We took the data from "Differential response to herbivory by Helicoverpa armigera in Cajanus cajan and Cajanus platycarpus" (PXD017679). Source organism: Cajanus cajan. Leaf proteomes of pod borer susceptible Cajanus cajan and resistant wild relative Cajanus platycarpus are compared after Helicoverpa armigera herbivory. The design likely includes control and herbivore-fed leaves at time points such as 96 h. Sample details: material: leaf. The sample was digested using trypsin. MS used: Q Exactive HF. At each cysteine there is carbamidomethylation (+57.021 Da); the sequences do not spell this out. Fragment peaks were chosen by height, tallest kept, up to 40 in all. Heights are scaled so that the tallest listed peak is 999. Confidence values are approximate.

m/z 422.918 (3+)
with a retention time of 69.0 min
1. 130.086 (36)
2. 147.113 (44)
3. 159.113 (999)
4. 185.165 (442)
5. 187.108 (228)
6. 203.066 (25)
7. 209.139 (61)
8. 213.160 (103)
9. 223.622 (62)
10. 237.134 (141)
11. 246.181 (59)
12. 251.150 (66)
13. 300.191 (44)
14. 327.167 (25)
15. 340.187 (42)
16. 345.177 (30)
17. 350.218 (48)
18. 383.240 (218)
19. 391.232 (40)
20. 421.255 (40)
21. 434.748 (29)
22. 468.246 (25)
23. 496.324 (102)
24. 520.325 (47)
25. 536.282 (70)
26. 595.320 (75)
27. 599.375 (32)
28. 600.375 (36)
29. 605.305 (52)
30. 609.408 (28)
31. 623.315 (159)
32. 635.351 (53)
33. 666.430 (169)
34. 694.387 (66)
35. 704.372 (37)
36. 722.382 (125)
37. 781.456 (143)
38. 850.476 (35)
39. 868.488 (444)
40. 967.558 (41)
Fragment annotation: 147.113 (y1 +K), 246.181 (y2 +V), 383.240 (y3 +H), 496.324 (y4 +L), 609.408 (y5 +L), 666.430 (y6 +G), 781.456 (y7 +N(+0.98)), 391.232 (y7 2+), 868.488 (y8 +S), 434.748 (y8 2+), 967.558 (y9 +V), 187.108 (b2 +SV), 300.191 (b3 +L), 130.086 (y1-NH3), 850.476 (y8-H2O), 159.113 (a2), 185.165 (int VL-CO), 203.066 (int SN(+0.98)), 209.139 (int HV-CO), 213.160 (int VL), 237.134 (int HV), 251.150 (int LH), 350.218 (int LHV), 421.255 (int GLLH)
Leading candidate: SVLVSN(+0.98)GLLHVK
Confidence: 99%
Modified residues: deamidation on N6
Matched intensity: 79%
Bond coverage: 10 of 11
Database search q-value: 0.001
Source protein: inositol-phosphate phosphatase (KK1_031050, A0A151RXN9)
Position in protein: 201-212
Species: Cajanus cajan
Observed mass: 1265.732 Da